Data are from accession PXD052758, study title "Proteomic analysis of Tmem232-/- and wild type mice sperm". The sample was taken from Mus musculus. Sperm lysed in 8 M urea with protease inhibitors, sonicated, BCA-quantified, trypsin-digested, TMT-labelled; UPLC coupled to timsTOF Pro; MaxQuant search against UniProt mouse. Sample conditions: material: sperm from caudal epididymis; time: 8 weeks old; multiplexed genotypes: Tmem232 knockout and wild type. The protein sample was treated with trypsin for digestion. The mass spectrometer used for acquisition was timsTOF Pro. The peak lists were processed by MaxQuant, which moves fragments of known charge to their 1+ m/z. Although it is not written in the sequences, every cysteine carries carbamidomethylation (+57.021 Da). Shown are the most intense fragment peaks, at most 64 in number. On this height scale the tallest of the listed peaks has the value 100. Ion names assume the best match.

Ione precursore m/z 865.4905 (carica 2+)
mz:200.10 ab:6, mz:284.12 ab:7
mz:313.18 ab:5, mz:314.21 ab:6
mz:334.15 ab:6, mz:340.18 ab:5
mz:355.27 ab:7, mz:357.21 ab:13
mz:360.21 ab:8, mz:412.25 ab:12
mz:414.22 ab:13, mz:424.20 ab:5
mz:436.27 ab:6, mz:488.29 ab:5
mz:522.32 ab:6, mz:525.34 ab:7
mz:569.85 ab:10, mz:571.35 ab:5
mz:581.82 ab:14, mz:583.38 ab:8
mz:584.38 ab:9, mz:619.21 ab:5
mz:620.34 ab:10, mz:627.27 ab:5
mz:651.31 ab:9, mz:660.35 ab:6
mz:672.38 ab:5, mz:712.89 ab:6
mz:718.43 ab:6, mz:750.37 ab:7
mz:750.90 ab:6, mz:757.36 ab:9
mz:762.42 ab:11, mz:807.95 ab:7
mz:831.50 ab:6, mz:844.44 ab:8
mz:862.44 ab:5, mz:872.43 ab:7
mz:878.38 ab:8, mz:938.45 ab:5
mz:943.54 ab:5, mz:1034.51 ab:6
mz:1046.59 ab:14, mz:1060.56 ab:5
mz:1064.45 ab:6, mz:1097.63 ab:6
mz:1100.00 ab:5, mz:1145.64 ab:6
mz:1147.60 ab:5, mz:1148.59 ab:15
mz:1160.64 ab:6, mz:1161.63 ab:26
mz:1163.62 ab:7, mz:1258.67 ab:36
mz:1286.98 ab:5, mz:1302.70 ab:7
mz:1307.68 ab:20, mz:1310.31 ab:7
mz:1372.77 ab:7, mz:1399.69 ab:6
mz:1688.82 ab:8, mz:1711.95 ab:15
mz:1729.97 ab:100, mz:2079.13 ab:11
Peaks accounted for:
718.43 y6
831.50 y7
1147.60 y10
357.21 b3
583.38 b5
340.18 b3-NH3
1729.97 prec
Proposed sequence: KLDILSNDLVIN[+0.9840]MLK, possible